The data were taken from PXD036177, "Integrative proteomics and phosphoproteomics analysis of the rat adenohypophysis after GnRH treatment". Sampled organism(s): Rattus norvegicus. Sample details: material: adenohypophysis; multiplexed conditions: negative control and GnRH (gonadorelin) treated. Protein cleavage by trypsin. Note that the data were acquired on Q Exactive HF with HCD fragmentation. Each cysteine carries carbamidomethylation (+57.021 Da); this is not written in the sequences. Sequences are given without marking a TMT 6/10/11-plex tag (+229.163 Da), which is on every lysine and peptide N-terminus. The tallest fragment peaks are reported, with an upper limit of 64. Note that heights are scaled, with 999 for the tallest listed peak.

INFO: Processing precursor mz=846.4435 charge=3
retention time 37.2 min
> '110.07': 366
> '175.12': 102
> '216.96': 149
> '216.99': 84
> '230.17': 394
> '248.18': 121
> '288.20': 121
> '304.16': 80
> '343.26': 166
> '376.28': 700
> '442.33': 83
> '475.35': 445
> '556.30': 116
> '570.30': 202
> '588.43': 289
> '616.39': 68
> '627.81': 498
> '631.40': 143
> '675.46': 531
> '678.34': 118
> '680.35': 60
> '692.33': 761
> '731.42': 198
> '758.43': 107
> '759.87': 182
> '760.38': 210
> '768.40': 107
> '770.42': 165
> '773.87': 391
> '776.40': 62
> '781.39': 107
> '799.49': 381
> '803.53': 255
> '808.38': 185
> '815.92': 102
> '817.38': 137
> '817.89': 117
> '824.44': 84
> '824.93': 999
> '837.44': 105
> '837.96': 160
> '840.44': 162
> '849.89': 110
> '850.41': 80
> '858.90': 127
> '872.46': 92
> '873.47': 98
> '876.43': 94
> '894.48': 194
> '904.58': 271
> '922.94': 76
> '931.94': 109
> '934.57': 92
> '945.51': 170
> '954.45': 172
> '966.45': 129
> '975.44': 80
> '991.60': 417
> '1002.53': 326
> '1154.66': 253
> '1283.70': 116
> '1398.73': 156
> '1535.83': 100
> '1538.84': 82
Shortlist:
  IVSSN[+0.9840]DVGHDEYSTQSLVK	near certain, 99%
Modified residues: deamidation on N5; Elemental formula: C104[13C]8H179N25[15N]2O39; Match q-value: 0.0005; Taxon: Rattus norvegicus
Ions assigned: 110.07 -> imm. H, 230.17 -> cleaved tag, 343.26 -> b1, 376.28 -> y1, 442.33 -> b2, 475.35 -> y2, 570.30 -> b9 2+, 588.43 -> y3, 616.39 -> b4, 627.81 -> b10 2+, 675.46 -> y4, 692.33 -> b11 2+, 731.42 -> b5, 768.40 -> y11 2+, 773.87 -> b12 2+, 803.53 -> y5, 808.38 -> b13-H2O 2+, 817.38 -> b13 2+, 837.44 -> y13-H2O 2+, 840.44 -> precursor-H2O 3+, 858.90 -> b14-H2O 2+, 904.58 -> y6, 922.94 -> b15-H2O 2+, 931.94 -> b15 2+, 945.51 -> b7, 966.45 -> b16-H2O 2+, 975.44 -> b16 2+, 991.60 -> y7, 1002.53 -> b8, 1154.66 -> y8, 1283.70 -> y9, 1398.73 -> y10